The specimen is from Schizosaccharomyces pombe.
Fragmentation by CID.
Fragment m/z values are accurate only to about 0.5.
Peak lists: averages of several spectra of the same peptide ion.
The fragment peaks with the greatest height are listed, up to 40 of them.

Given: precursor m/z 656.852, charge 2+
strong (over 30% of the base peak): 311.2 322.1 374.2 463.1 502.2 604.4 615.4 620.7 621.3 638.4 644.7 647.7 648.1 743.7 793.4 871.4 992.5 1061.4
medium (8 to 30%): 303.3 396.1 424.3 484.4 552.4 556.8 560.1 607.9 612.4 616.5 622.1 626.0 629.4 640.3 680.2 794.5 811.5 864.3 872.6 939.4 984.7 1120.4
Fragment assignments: y2+ at 303.3, b3-H2O+ at 311.2, y3+ at 374.2, b4-H2O+ at 424.3, y4+ at 502.2, b5-H2O+ at 552.4, y9++ at 556.8, y5+ at 615.4, y5+ iso1 at 616.5, p-H2O++ at 647.7, b6-H2O+ at 680.2, y6+ at 743.7, b7-H2O+ at 793.4, b7-H2O+ iso1 at 794.5, b7+ at 811.5, y7+ at 871.4, y7+ iso1 at 872.6, b8+ at 939.4, y8+ at 984.7, b9-H2O+ at 992.5
Call: EAQIQQIQAQR
Estimated confidence: high, 99%
Chemical formula: C54H93N19O19; Calculated monoisotopic mass: 1311.6895 Da; Explained intensity: 54%; Cleavages seen: 8 of 10; Organism: Schizosaccharomyces pombe; Order not fixed by the main ion series: E1-A2, Q10-R11